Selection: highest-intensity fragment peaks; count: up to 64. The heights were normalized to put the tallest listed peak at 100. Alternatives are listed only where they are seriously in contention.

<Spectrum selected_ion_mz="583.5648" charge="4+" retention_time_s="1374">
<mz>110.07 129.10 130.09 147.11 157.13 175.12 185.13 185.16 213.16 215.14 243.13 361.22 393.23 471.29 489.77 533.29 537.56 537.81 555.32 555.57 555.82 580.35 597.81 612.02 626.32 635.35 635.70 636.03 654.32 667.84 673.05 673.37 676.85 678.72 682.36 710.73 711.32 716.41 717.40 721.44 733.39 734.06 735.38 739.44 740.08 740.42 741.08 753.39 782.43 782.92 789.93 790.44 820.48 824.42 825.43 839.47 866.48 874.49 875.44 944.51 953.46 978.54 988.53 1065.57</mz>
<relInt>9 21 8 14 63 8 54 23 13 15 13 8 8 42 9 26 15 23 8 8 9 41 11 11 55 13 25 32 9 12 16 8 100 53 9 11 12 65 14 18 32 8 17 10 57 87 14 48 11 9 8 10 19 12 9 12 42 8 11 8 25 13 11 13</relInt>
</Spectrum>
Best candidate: IAGSHSTVLITGESGTGKEIFAR
Reliability: confident
PTMs: none | Molecular formula: C101H167N29O34 | Calculated monoisotopic mass: 2330.2230 Da | Error: +3.0 ppm | Matched intensity: 45% | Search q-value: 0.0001 | Neutral mass: 2330.230 Da | Stretches of unproven order: I1-A2, G3-T7, G15-K18, E19-I20, F21-A22
Fragment matches:
110.07	imm H
157.13	a2
175.12	y1
185.13	b2
185.16	internal-VL-28
213.16	internal-VL
215.14	internal-IT
243.13	internal-EI
393.23	y3
489.77	y9^2
533.29	y10^2
597.81	y11^2
626.32	y12^2
635.35	y5
654.32	b7
667.84	y13-18^2
676.85	y13^2
733.39	y14^2
735.38	b8-18
753.39	b8
789.93	y15^2
790.44	y15^2 M+1
839.47	y16^2
866.48	b9
978.54	y9
1065.57	y10

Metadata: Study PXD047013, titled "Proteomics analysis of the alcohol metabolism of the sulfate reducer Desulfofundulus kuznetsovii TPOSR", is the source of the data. Sample organism: Desulfofundulus sp. TPOSR. Sample conditions: strain: TPOSR (DSM 110707); genome: GCF_011393055.1; material: cells; treatment: lactate (20 mM) as electron donor; time: mid-exponential phase. Protein cleavage by trypsin. Instrument: Orbitrap Exploris 480, HCD.